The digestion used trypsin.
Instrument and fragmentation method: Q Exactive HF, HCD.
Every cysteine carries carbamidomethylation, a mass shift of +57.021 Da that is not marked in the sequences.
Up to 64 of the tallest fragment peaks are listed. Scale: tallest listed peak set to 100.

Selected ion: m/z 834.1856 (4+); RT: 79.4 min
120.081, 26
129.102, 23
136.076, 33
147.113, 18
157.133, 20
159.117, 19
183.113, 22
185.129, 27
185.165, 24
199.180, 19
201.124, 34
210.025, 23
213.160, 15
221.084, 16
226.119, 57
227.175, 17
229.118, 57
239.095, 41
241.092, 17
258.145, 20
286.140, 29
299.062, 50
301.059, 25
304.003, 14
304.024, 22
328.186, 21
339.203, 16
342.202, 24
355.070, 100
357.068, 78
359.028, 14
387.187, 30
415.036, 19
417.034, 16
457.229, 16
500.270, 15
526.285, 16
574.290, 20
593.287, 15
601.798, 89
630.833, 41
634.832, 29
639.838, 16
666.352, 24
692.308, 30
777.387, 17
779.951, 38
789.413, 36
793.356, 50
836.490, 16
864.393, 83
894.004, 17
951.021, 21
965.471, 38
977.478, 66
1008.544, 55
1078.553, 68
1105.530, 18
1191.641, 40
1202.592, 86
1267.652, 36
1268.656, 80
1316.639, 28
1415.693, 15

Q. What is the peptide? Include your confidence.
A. IAEEIHNTGLLSALDLVEVNPQLATSEEEAK
Assignment confidence: 0.99

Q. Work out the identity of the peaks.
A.
129.10	y1-H2O
147.11	y1
157.13	a2
185.13	b2
185.17	LV-CO internal
199.18	LL-CO internal
201.12	y2-NH3
213.16	LV internal
226.12	PQ internal
227.18	LL internal
229.12	LD internal
328.19	DLV internal
339.20	PQL internal
342.20	LDL internal
387.19	SALD internal
457.23	DLVE internal
593.29	y11-NH3(2+)
601.80	y11(2+)
630.83	b12-H2O(2+)
639.84	b12(2+)
666.35	b13-H2O(2+)
692.31	y6
789.41	b15(2+)
793.36	y7
864.39	y8
965.47	b9
977.48	y9
1078.55	b10
1105.53	y10
1191.64	b11
1202.59	y11
1316.64	y12
1415.69	y13

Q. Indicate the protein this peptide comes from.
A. Arginase-2, mitochondrial (ARG2, P78540), residues 279 to 309.

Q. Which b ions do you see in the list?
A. b2, b9, b10, b11, b12 and b15.

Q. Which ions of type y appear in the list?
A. y1, y6, y7, y8, y9, y10, y11, y12 and y13.